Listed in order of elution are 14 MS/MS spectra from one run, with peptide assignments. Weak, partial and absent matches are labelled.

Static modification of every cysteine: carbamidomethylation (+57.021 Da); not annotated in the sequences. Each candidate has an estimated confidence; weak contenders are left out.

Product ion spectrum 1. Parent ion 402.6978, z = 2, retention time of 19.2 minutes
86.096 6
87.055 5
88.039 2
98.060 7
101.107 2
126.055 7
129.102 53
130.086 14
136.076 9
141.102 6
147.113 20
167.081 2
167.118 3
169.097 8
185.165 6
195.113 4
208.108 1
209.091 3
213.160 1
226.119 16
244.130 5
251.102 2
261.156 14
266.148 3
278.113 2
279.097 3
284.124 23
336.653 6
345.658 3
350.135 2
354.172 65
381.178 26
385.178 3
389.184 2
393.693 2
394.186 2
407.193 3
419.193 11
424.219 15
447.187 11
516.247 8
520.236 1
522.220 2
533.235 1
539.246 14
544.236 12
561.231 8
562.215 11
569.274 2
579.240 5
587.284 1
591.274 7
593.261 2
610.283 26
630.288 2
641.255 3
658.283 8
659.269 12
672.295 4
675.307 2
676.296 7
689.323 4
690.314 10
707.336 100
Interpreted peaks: [(147.113, "y1 +K"), (261.156, "y2 +N"), (424.219, "y3 +Y"), (539.246, "y4 +D"), (610.283, "y5 +A"), (707.336, "y6 +P"), (354.172, "y6++"), (195.113, "b2 +PP"), (266.148, "b3 +A"), (381.178, "b4 +D"), (544.236, "b5 +Y"), (658.283, "b6 +N"), (129.102, "y1-H2O"), (130.086, "y1-NH3"), (244.130, "y2-NH3"), (407.193, "y3-NH3"), (522.220, "y4-NH3"), (593.261, "y5-NH3"), (689.323, "y6-H2O"), (690.314, "y6-NH3"), (345.658, "y6-NH3++"), (641.255, "b6-NH3"), (167.118, "a2"), (516.247, "a5"), (630.288, "a6"), (393.693, "prec-H2O++"), (394.186, "prec-NH3++"), (141.102, "int(PA-CO)"), (169.097, "int(PA)"), (251.102, "int(DY-CO)"), (278.113, "int(YN)"), (279.097, "int(DY)"), (284.124, "int(PAD)"), (350.135, "int(ADY)"), (447.187, "int(PADY)"), (561.231, "int(PADYN)"), (87.055, "imm(N)"), (88.039, "imm(D)"), (101.107, "imm(K)"), (136.076, "imm(Y)")]
Call: PPADYNK, 99%
Protein's organism: Ramazzottius varieornatus | Peptide ends: one end was not made by the enzyme

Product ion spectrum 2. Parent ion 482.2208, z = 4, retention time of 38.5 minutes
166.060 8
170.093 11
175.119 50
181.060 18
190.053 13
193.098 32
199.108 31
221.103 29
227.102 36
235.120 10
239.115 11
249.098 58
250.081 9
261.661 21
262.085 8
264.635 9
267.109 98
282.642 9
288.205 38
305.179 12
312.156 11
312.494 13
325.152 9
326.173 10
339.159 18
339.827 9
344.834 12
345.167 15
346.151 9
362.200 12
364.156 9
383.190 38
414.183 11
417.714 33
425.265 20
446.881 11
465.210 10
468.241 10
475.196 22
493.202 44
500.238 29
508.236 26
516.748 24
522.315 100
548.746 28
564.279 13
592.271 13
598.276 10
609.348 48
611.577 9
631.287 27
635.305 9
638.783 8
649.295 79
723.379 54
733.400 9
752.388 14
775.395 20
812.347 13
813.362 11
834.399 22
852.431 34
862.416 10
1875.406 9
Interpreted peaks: [(175.119, "y1 +R"), (288.205, "y2 +L"), (425.265, "y3 +H"), (522.315, "y4 +P"), (261.661, "y4++"), (609.348, "y5 +S"), (305.179, "y5++"), (723.379, "y6 +N"), (362.200, "y6++"), (852.431, "y7 +E"), (500.238, "y8++ +M[Oxidation]"), (638.783, "y10++ +YN"), (267.109, "b2 +EH"), (364.156, "b3 +P"), (493.202, "b4 +E"), (592.271, "b5 +V"), (649.295, "b6 +G"), (325.152, "b6++"), (812.347, "b7 +Y"), (417.714, "y7-H2O++"), (468.241, "y8-CH4SO++"), (548.746, "y9-NH3++"), (249.098, "b2-H2O"), (346.151, "b3-H2O"), (475.196, "b4-H2O"), (631.287, "b6-H2O"), (239.115, "a2"), (465.210, "a4"), (564.279, "a5"), (199.108, "int(PE-CO)"), (227.102, "int(PE)"), (235.120, "int(HP)"), (262.085, "int(NM[Oxidation])"), (326.173, "int(PEV)"), (383.190, "int(PEVG)")]
Call: EHPEVGYNM[Oxidation]ENSPHLR selected as M+1, 99%
Protein's organism: Ramazzottius varieornatus

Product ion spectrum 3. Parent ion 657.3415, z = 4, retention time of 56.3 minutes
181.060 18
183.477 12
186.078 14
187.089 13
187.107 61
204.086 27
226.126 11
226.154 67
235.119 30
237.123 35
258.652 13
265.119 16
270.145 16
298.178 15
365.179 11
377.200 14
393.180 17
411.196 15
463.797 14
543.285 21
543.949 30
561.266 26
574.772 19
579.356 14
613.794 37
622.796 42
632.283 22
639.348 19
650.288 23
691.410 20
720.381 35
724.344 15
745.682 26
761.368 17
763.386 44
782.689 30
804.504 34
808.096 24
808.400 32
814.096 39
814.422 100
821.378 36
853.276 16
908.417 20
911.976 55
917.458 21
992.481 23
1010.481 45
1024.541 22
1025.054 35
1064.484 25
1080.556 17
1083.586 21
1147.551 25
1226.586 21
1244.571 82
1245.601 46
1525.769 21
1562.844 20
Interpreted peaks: [(377.200, "y3 +TEK"), (1010.481, "y8"), (1147.551, "y9 +H"), (1244.571, "y10 +P"), (622.796, "y10++"), (1525.769, "y13 +PAL"), (763.386, "y13++"), (911.976, "y16++ +PVT"), (814.096, "y21+++"), (187.107, "b2 +SV"), (1024.541, "b19++"), (992.481, "y8-H2O"), (1226.586, "y10-H2O"), (613.794, "y10-H2O++"), (270.145, "b3-H2O"), (561.266, "b5-H2O"), (1083.586, "b10-H2O"), (298.178, "int(PVT)"), (393.180, "int(TYQ)")]
Call: SVTYQPKPVTPALPHTTTQW[Oxidation]TEK, 35%

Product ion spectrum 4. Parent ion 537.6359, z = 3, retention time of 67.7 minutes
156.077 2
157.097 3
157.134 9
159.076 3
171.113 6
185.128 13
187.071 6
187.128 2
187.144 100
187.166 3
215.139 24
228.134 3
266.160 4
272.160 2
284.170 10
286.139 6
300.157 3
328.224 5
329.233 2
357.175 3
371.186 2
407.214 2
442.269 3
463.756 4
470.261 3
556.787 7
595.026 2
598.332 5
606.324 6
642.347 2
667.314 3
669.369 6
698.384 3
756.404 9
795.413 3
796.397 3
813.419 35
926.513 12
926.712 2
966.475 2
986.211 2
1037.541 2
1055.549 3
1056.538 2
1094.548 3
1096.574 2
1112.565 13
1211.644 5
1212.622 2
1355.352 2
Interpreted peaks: [(284.170, "y2 +HK"), (598.332, "y5 +SNI"), (669.369, "y6 +A"), (756.404, "y7 +S"), (813.419, "y8 +G"), (407.214, "y8++"), (926.513, "y9 +L"), (463.756, "y9++"), (1055.549, "y10 +E"), (1112.565, "y11 +G"), (556.787, "y11++"), (1211.644, "y12 +V"), (606.324, "y12++"), (698.384, "y14++ +LA"), (215.139, "b2 +TI"), (328.224, "b3 +L"), (266.160, "y2-H2O"), (795.413, "y8-H2O"), (796.397, "y8-NH3"), (1037.541, "y10-H2O"), (187.144, "a2"), (157.097, "int(VG)"), (157.134, "int(LA-CO)"), (159.076, "int(SA)"), (171.113, "int(AV)"), (185.128, "int(LA)"), (187.071, "int(GE)"), (228.134, "int(NI)"), (286.139, "int(VGE)"), (300.157, "int(GEL)"), (357.175, "int(AVGE)")]
Call: TILAVGELGSASNIHK selected as M+1, 99%
Protein's organism: Ramazzottius varieornatus

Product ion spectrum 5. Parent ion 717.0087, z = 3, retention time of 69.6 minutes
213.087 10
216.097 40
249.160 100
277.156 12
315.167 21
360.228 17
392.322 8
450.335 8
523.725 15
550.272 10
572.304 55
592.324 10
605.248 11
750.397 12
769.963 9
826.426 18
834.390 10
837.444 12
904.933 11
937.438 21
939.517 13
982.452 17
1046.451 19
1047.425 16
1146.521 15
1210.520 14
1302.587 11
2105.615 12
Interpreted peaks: [(360.228, "y3 +NVK"), (572.304, "y5 +PD"), (1046.451, "y9"), (523.725, "y9++"), (605.248, "y10++ +Y"), (277.156, "b2 +YI"), (826.426, "b8"), (939.517, "b9 +I"), (982.452, "y9-CH4SO"), (249.160, "a2"), (213.087, "int(PD)")]
Call: YIANLGHGIYPDM[Oxidation]DPDNVK selected as M+1, 85%
Protein's organism: Ramazzottius varieornatus

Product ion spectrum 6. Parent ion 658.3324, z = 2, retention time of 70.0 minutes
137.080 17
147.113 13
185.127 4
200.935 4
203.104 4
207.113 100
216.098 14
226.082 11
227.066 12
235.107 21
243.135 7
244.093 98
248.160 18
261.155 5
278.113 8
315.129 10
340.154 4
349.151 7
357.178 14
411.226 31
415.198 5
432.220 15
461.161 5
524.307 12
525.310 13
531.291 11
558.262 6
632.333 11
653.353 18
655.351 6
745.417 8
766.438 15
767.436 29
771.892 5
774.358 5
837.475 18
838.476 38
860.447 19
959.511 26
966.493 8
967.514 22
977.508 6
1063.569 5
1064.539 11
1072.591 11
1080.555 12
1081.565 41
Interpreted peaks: [(147.113, "y1 +K"), (248.160, "y2 +T"), (411.226, "y3 +Y"), (524.307, "y4 +I"), (653.353, "y5 +E"), (766.438, "y6 +L"), (837.475, "y7 +A"), (1080.555, "y9 +NE"), (235.107, "b2 +AY"), (349.151, "b3 +N"), (461.161, "b4-NH3"), (207.113, "a2"), (315.129, "int(NEA)"), (525.310, "y4 13C"), (767.436, "y6 13C"), (838.476, "y7 13C"), (1081.565, "y9 13C")]
Call: AYNEALEIYTK selected as M+1, 99%
Protein's organism: Ramazzottius varieornatus

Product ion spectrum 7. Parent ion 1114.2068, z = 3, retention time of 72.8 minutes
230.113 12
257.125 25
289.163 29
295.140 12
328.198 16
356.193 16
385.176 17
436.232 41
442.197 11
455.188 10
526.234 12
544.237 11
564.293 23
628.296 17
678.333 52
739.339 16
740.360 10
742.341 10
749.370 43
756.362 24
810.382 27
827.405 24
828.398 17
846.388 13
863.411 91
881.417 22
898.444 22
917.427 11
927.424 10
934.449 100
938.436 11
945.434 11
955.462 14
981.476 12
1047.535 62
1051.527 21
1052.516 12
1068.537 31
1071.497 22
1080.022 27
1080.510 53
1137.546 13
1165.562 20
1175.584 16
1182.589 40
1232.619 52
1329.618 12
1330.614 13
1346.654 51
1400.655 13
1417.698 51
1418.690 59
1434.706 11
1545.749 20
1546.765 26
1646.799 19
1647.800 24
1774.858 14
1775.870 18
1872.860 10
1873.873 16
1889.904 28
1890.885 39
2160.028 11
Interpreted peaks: [(289.163, "y2 +NR"), (436.232, "y3 +F"), (564.293, "y4 +Q"), (678.333, "y5 +N"), (749.370, "y6 +A"), (863.411, "y7 +N"), (934.449, "y8 +A"), (1047.535, "y9 +L"), (1175.584, "y10 +Q"), (1232.619, "y11 +G"), (1346.654, "y12 +N"), (1417.698, "y13 +A"), (1545.749, "y14 +Q"), (1646.799, "y15 +T"), (1774.858, "y17 +GA"), (1889.904, "y18 +N[Deamidated]"), (945.434, "y18++"), (1080.022, "y21++ +PTA"), (257.125, "b3 +AQG"), (356.193, "b4 +V"), (628.296, "b7 +SAN"), (756.362, "b8 +Q"), (827.405, "b9 +A"), (898.444, "b10 +A"), (955.462, "b11 +G"), (1068.537, "b12 +I"), (1182.589, "b13 +N"), (846.388, "y7-NH3"), (917.427, "y8-NH3"), (1329.618, "y12-NH3"), (1400.655, "y13-NH3"), (1872.860, "y18-NH3"), (1071.497, "y21-NH3++"), (739.339, "b8-NH3"), (810.382, "b9-NH3"), (881.417, "b10-NH3"), (938.436, "b11-NH3"), (1051.527, "b12-NH3"), (1165.562, "b13-NH3"), (1434.706, "b16-NH3"), (328.198, "a4"), (230.113, "int(TQ)"), (442.197, "int(PTAN[Deamidated]G)"), (1330.614, "y12-NH3 13C"), (1418.690, "y13 13C"), (1546.765, "y14 13C"), (1647.800, "y15 13C"), (1775.870, "y17 13C"), (1873.873, "y18-NH3 13C")]
Call: AQGVSANQAAGINPTAN[Deamidated]GATQANGQLANANQFNR, 90%
Protein's organism: Ramazzottius varieornatus

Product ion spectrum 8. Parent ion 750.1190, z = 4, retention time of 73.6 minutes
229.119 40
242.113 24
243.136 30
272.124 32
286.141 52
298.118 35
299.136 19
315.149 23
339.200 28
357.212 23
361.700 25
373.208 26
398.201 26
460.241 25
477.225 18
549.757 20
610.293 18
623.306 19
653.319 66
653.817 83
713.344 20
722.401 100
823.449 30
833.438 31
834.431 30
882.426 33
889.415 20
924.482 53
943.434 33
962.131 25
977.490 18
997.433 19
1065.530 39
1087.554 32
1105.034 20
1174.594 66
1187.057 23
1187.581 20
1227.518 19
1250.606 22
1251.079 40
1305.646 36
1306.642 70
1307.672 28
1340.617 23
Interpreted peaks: [(722.401, "y6"), (361.700, "y6++"), (823.449, "y7 +T"), (924.482, "y8 +T"), (1087.554, "y9 +Y"), (1174.594, "y10 +S"), (1250.606, "y21++"), (962.131, "y25+++"), (229.119, "b2 +IN[Deamidated]"), (286.141, "b3 +G"), (610.293, "b11++"), (1187.057, "b21++"), (272.124, "int(N[Deamidated]GV)"), (477.225, "int(PHQN)")]
Call: IN[Deamidated]GVIEYSADRQYVDVSYTTPHQNVK, 85%
Protein's organism: Ramazzottius varieornatus

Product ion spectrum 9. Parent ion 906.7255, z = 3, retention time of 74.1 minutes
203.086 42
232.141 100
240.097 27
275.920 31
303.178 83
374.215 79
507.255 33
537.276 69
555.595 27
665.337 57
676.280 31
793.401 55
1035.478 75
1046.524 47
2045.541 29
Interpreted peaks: [(232.141, "y2 +GR"), (303.178, "y3 +A"), (374.215, "y4 +A"), (537.276, "y5 +Y"), (665.337, "y6 +Q"), (793.401, "y7 +Q"), (203.086, "b2 +MA"), (676.280, "b7-NH3")]
Call: MAATGNFGSDTWGNSGQQN[Deamidated]QQYAAGR, 35% or MAATGNFGSDTWGN[Deamidated]SGQQNQQYAAGR, 25% or MAATGN[Deamidated]FGSDTWGNSGQQNQQYAAGR, 15% or MAATGNFGSDTWGNSGQ[Deamidated]QNQQYAAGR, 10%

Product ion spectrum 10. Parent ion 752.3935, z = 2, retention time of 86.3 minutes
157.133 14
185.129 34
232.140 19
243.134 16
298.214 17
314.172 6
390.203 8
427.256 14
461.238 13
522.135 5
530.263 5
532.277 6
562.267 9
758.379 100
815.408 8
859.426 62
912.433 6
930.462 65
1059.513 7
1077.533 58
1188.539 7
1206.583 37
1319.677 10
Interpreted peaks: [(232.140, "y2 +GR"), (562.267, "y5 +NTD"), (758.379, "y7 +PV"), (859.426, "y8 +T"), (930.462, "y9 +A"), (1077.533, "y10 +F"), (1206.583, "y11 +E"), (1319.677, "y12 +L"), (185.129, "b2 +LA"), (298.214, "b3 +L"), (427.256, "b4 +E"), (1059.513, "y10-H2O"), (530.263, "y10-H2O++"), (157.133, "a2"), (243.134, "int(LE)"), (314.172, "int(ALE)"), (390.203, "int(LEF)"), (461.238, "int(ALEF)")]
Call: LALEFATPVNTDGR, 99%
Protein's organism: Ramazzottius varieornatus | Peptide ends: one end was not made by the enzyme

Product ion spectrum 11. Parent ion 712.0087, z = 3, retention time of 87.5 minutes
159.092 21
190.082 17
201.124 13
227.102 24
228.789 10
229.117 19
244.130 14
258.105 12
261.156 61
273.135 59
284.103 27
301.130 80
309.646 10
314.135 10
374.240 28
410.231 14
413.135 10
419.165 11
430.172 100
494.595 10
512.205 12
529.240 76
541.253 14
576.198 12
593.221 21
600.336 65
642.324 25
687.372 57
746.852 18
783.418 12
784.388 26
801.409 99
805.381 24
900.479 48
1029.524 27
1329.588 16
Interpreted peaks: [(261.156, "y2 +NK"), (374.240, "y3 +I"), (600.336, "y5 +PE"), (687.372, "y6 +S"), (801.409, "y7 +N"), (900.479, "y8 +V"), (1029.524, "y9 +E"), (746.852, "y13++"), (301.130, "b2 +NW"), (430.172, "b3 +E"), (529.240, "b4 +V"), (642.324, "b5 +I"), (805.381, "b6 +Y"), (244.130, "y2-NH3"), (784.388, "y7-NH3"), (284.103, "b2-NH3"), (273.135, "a2"), (201.124, "int(EV-CO)"), (227.102, "int(PE)"), (229.117, "int(EV)"), (314.135, "int(SPE)"), (159.092, "imm(W)")]
Call: NWEVIYN[Deamidated]GQEVNSPEINK, 85%
Protein's organism: Ramazzottius varieornatus

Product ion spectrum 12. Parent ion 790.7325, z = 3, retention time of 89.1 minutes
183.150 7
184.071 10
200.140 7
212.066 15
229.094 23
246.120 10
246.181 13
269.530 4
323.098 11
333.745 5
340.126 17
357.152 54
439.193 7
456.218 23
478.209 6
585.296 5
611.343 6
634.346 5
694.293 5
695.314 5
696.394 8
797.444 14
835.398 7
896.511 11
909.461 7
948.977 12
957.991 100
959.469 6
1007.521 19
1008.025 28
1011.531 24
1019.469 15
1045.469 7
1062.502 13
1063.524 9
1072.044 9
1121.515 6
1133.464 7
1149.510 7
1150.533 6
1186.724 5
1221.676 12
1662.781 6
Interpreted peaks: [(246.181, "y2 +VK"), (696.394, "y6"), (797.444, "y7 +T"), (896.511, "y8 +V"), (1011.531, "y9 +D"), (1221.676, "y11 +PI"), (611.343, "y11++"), (909.461, "y17++"), (957.991, "y18++ +P"), (1007.521, "y19++ +V"), (229.094, "b2 +NN"), (357.152, "b3 +Q"), (456.218, "b4 +V"), (1149.510, "b11"), (948.977, "y18-H2O++"), (212.066, "b2-NH3"), (340.126, "b3-NH3"), (439.193, "b4-NH3"), (1045.469, "b10-NH3"), (1121.515, "a11"), (1008.025, "y19++ 13C")]
Call: NNQVPTGTVESPIDVTSTYVVK + a sodium ion in place of a proton (+21.982 Da) (site open), 90%
Protein's organism: Ramazzottius varieornatus

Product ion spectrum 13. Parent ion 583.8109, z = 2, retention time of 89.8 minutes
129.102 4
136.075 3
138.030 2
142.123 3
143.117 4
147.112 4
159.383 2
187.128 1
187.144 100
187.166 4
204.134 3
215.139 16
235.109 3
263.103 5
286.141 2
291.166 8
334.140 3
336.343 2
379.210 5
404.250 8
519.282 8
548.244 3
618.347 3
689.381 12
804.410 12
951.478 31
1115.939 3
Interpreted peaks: [(147.112, "y1 +K"), (204.134, "y2 +G"), (291.166, "y3 +S"), (404.250, "y4 +L"), (519.282, "y5 +D"), (618.347, "y6 +V"), (689.381, "y7 +A"), (804.410, "y8 +D"), (951.478, "y9 +F"), (215.139, "b2 +TI"), (129.102, "y1-H2O"), (187.144, "a2"), (235.109, "int(FD-CO)"), (263.103, "int(FD)"), (286.141, "int(DAV)"), (334.140, "int(FDA)")]
Call: TIFDAVDLSGK selected as M+1, 99%
Protein's organism: Ramazzottius varieornatus

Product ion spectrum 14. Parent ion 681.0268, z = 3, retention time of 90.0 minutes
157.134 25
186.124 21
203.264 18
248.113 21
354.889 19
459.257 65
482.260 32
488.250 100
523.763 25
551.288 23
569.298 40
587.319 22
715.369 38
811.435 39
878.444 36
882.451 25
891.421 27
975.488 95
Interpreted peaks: [(459.257, "y4"), (587.319, "y5 +Q"), (715.369, "y6 +Q"), (878.444, "y7 +Y"), (975.488, "y8 +P"), (488.250, "y8++"), (523.763, "y9++ +A"), (569.298, "y5-H2O"), (157.134, "a2"), (482.260, "int(PN[Deamidated]GVL)")]
Call: LAPN[Deamidated]GVLSLEAPYQQPTNK, 90%
Protein's organism: Ramazzottius varieornatus

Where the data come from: Organisms in this study: Ramazzottius varieornatus and Hypsibius exemplaris. Sample conditions: material: storage cells; treatment: starved 48 h. Digestion: trypsin. Spectra were acquired by HCD fragmentation; the instrument was Orbitrap Exploris 480.